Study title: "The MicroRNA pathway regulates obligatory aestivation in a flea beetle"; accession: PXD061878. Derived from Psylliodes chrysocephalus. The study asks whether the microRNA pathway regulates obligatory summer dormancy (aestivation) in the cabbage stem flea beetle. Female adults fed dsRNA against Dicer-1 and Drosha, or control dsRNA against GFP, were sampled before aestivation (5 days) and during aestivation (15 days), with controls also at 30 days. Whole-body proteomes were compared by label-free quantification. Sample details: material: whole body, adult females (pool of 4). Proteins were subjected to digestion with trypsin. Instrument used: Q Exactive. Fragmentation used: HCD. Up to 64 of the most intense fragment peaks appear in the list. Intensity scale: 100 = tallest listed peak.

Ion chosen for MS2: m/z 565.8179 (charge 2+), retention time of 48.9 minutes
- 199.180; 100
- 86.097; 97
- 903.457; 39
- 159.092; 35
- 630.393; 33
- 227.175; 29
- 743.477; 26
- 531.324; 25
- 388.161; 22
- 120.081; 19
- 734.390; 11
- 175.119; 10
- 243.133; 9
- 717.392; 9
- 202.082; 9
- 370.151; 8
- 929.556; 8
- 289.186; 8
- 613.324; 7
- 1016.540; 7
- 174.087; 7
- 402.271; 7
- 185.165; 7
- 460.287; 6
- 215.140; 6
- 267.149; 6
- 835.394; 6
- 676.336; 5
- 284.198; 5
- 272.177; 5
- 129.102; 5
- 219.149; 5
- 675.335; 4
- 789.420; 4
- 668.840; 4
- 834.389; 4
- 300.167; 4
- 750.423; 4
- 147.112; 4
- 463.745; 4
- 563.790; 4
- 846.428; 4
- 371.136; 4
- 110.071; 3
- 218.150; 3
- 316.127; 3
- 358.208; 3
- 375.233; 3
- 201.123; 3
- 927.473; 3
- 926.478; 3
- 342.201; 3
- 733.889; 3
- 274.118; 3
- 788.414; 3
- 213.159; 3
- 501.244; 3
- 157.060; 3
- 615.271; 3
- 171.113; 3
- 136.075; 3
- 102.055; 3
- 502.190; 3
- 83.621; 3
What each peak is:
175.12 → y1 +R
460.29 → y4 +TAL
531.32 → y5 +A
630.39 → y6 +V
743.48 → y7 +L
929.56 → y8 +W
202.08 → b2 +NS
388.16 → b3 +W
501.24 → b4 +L
370.15 → b3-H2O
371.14 → b3-NH3
174.09 → a2
171.11 → int(VA)
185.17 → int(LV-CO)
213.16 → int(LV)
274.12 → int(SW)
284.20 → int(LVA)
86.10 → Imm-L/I
159.09 → Imm-W
First choice: NSWLVATALR
Estimated confidence: 0.99
Could also be: none close
Modified residues: none
Calculated mass: 1129.6244 Da
Matched intensity: 46%
Backbone bonds with an ion: 6 of 9
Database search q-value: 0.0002
Observed mass: 1129.621 Da
Order not shown by the fragments: N1-S2, T7-L9